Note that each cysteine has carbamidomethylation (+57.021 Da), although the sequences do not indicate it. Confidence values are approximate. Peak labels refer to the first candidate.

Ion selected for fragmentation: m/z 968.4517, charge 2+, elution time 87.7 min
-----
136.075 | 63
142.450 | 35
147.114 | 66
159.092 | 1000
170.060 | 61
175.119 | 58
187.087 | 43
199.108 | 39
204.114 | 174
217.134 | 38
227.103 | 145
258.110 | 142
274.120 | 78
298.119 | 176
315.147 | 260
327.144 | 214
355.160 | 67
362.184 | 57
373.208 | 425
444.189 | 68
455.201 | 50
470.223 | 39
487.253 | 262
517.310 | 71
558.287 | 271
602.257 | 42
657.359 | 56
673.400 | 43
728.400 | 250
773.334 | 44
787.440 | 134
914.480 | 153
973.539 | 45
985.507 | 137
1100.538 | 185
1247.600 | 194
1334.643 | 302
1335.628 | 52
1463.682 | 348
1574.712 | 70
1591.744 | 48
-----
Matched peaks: [(147.114, "y1+"), (159.092, "immonium W"), (199.108, "int(PE-CO)"), (227.103, "int(PE)"), (258.110, "int(QE)"), (274.120, "int(SW)"), (315.147, "int(WQ)"), (327.144, "b3-H2O+"), (373.208, "y3+"), (444.189, "int(WQE)"), (455.201, "b4-H2O+"), (470.223, "y4-NH3+"), (487.253, "y4+"), (558.287, "y5+"), (602.257, "b5+"), (657.359, "y6+"), (728.400, "y7+"), (914.480, "y8+"), (985.507, "y9+"), (1100.538, "y10+"), (1247.600, "y11+"), (1334.643, "y12+"), (1463.682, "y13+"), (1574.712, "y14-NH3+"), (1591.744, "y14+")]
Peptide call: ASWQESFDAWAVANPEK - 0.99
Mass error: +4.6 ppm; Explained intensity: 81%; Measured neutral mass: 1934.889 Da

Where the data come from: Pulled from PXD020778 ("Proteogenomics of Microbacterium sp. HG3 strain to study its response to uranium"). The analysed material came from Microbacterium sp. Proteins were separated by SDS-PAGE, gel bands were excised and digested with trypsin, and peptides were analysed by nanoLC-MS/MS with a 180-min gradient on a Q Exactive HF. Cleavage enzyme: trypsin. What were the spectra measured on? Q Exactive HF.